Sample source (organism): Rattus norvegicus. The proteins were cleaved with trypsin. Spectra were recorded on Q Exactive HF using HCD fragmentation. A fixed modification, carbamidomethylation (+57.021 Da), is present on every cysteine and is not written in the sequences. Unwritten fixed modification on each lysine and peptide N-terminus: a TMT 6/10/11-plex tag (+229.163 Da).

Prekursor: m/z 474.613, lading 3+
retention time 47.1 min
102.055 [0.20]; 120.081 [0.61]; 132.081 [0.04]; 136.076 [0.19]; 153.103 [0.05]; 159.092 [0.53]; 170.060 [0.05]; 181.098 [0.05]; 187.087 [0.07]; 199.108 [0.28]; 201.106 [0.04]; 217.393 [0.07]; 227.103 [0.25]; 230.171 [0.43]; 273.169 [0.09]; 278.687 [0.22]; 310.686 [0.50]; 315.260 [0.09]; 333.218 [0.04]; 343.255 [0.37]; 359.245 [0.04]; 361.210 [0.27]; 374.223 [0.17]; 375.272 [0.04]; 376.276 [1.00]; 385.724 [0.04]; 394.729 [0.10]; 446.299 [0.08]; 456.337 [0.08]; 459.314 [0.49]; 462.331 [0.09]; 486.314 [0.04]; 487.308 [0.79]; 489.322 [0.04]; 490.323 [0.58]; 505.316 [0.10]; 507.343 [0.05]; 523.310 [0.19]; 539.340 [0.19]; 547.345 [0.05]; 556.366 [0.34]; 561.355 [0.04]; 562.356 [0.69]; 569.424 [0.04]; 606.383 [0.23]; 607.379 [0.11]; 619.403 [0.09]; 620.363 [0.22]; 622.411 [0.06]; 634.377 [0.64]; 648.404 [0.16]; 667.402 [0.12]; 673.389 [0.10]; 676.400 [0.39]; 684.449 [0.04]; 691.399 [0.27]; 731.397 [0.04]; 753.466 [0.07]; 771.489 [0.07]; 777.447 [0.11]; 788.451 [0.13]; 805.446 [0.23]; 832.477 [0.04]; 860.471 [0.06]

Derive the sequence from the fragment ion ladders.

The precursor's neutral mass is 1420.817 Da, given m/z 474.613 and charge 3+.

The y ions, taken from the C-terminus, build up from water plus a proton (19.018):
y1 376.276: +357.258 = K(+229.16)
y2 562.356: +186.080 = W
y3 691.399: +129.043 = E
y4 788.451: +97.052 = P
Gap from the last y ion to MH+: 633.37 = residues not identified by this step

For the b series, read from the N-terminus and start from a proton (1.007):
b2 374.223: +373.216 = possibly G + S, after taking off the terminal +229.16
b3 487.308: +113.085 = L/I
b4 634.377: +147.069 = F
b6 860.471: +226.094 = possibly E + P
Gap from the last b ion to MH+ - H2O: 543.34 = possibly K(+229.16) + W

These steps get as far as [gap 373.216]LFPEWK, leaving the gaps open. L stands for leucine or isoleucine, which have the same mass.

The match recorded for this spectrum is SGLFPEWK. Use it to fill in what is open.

373.216: [TMT6plex]-SG, 373.216 by calculation
Calculated mass 1420.812 Da; observed 1420.817 Da.

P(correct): 0.99
Matched peaks: {"y1": 376.276, "b3": 487.308, "y2": 562.356, "b4": 634.377, "imm. F": 120.081, "imm. W": 159.092, "a3": 459.314, "tag ion": 230.171, "int. PE-CO": 199.108, "y3": 691.399, "int. PE": 227.103, "a4": 606.383, "imm. E": 102.055, "b2": 374.223, "y4": 788.451, "y4++": 394.729, "y3-H2O": 673.389, "y2-NH3++": 273.169, "b6": 860.471, "y4-H2O++": 385.724, "a6": 832.477, "y1-NH3": 359.245}